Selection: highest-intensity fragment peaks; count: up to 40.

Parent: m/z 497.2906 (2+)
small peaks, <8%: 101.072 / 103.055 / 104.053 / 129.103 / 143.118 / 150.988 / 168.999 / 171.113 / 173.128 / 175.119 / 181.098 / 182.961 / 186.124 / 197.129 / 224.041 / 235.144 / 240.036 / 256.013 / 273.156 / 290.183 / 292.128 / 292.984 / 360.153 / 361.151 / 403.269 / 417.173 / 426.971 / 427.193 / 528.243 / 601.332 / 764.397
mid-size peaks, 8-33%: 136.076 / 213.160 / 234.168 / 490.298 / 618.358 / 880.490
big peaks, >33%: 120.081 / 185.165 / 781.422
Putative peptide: IVYQSLTR[Methyl]
Probability: 65%
Also possible: something unlisted [35%]
Measured neutral mass: 992.567 Da
Annotation: 101.072 -> Q immonium | 136.076 -> Y immonium | 185.165 -> a(2) | 213.160 -> b(2) | 273.156 -> y(2)-NH3 | 290.183 -> y(2) | 292.128 -> int(YQ) | 403.269 -> y(3) | 490.298 -> y(4) | 601.332 -> y(5)-NH3 | 618.358 -> y(5) | 764.397 -> y(6)-NH3 | 781.422 -> y(6) | 880.490 -> y(7)

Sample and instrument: The origin of the sample is Bacillus subtilis subsp. subtilis str. 168. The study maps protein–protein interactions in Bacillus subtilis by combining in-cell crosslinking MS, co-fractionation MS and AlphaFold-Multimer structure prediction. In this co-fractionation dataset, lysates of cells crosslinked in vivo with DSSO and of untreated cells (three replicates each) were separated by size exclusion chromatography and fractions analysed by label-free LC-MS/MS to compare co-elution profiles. Recorded for this sample: strain: 168. Proteolysis: trypsin. Note that the instrument was Q Exactive.